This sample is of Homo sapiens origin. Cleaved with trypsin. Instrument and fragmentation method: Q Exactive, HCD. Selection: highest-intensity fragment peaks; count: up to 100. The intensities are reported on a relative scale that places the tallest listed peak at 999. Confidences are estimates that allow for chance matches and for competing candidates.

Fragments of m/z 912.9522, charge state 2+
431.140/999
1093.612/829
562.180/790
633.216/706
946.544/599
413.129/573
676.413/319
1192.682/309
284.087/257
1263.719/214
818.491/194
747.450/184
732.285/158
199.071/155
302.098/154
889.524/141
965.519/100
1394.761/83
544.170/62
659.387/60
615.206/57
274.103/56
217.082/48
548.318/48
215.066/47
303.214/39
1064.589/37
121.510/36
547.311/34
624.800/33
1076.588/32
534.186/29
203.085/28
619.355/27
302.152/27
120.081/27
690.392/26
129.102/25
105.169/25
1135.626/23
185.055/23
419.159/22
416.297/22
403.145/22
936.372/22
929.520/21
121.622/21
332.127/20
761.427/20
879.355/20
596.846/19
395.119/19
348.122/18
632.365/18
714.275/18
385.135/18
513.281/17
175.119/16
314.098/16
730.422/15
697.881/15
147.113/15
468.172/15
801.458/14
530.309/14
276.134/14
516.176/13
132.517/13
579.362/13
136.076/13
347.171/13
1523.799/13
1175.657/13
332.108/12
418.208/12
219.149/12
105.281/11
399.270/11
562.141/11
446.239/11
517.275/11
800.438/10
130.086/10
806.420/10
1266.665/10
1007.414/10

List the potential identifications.
(ac)-GDSEMAVFGAAAPYLRK (high, 99%)

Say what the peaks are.
120.081: Imm-F
129.102: y_1-H2O
130.086: y_1-NH3
136.076: Imm-Y
147.113: y_1
199.071: internal SE-H2O
203.085: internal MA
215.066: b_2
217.082: internal SE
274.103: a_3
276.134: internal FGA
284.087: b_3-H2O
302.098: b_3
302.152: internal MAV
303.214: y_2
314.098: internal DSE-H2O
332.108: internal DSE
332.127: internal EMA
347.171: internal FGAA
348.122: internal SEM
399.270: y_3-NH3
403.145: a_4
413.129: b_4-H2O
416.297: y_3
419.159: internal SEMA
431.140: b_4
530.309: internal PYLR
534.186: a_5
544.170: b_5-H2O
547.311: y_10++
562.180: b_5
579.362: y_4
596.846: y_11++
615.206: b_6-H2O
632.365: y_12++
633.216: b_6
659.387: y_5-NH3
676.413: y_5
697.881: y_13++
714.275: b_7-H2O
730.422: y_6-NH3
732.285: b_7
747.450: y_6
801.458: y_7-NH3
818.491: y_7
879.355: b_8
889.524: y_8
929.520: y_9-NH3
936.372: b_9
946.544: y_9
1007.414: b_10
1076.588: y_10-NH3
1093.612: y_10
1175.657: y_11-NH3
1192.682: y_11
1263.719: y_12
1394.761: y_13
1523.799: y_14

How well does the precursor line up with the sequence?
From the calculated m/z, 912.9511, an error of +1.2 ppm follows.

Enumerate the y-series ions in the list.
y1, y2, y3, y4, y5, y6, y7, y8, y9, y10, y11, y12, y13 and y14.

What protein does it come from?
Myosin-7 (MYH7, P12883), residues 2 to 18.

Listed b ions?
b2, b3, b4, b5, b6, b7, b8, b9 and b10.